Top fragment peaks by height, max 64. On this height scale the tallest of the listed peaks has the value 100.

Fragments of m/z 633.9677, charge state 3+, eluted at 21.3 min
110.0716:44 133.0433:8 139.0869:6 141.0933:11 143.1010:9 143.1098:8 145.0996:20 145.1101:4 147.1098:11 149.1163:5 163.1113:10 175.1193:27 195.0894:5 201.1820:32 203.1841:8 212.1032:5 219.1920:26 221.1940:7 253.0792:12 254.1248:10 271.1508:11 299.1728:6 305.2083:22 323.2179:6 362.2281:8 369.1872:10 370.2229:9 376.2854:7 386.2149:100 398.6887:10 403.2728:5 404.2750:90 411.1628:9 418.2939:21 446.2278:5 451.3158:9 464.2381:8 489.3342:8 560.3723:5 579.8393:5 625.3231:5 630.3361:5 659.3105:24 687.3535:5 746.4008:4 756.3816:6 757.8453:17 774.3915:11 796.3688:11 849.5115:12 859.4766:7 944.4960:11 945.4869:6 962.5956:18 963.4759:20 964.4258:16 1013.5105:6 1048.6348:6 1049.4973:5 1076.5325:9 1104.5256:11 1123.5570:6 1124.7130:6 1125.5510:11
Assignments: 175.1193 [y1 +R] | 386.2149 [y3 +PN] | 659.3105 [y6 +GTD] | 796.3688 [y7 +H] | 398.6887 [y7^2] | 271.1508 [b2 +NR] | 370.2229 [b3 +V] | 630.3361 [b5 +PY] | 687.3535 [b6 +G] | 774.3915 [b7 +S] | 944.4960 [b9 +LG] | 1104.5256 [b10 +C[Carbamidomethyl]] | 757.8453 [b14^2] | 369.1872 [y3-17] | 254.1248 [b2-17] | 756.3816 [b7-18] | 464.2381 [b9-17^2] | 1076.5325 [a10] | 411.1628 [internal HGTD] | 110.0716 [Imm-H] | 133.0433 [Imm-C(cam)]
Leading candidate: NRVPYGSLGC[Carbamidomethyl]HGTDPNR
How sure: 99%
Theoretical neutral mass: 1898.8806 Da | Precursor error: +0.4 ppm | Intensity explained: 41% | Bonds covered: 10 of 16 | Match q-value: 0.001 | From protein: Carboxypeptidase A2-like (C7M84_015306, A0A423U9K3) | Order taken from the database: N1-R2, P4-Y5, L8-G9, G12-D14, P15-N16

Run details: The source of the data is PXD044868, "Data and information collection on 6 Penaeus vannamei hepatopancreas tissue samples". Origin (species): Penaeus vannamei. Sample details: material: hepatopancreas; treatment: white spot syndrome virus infection; time: 12 h post infection. Enzyme used for proteolysis: trypsin. Spectra from Q Exactive HF.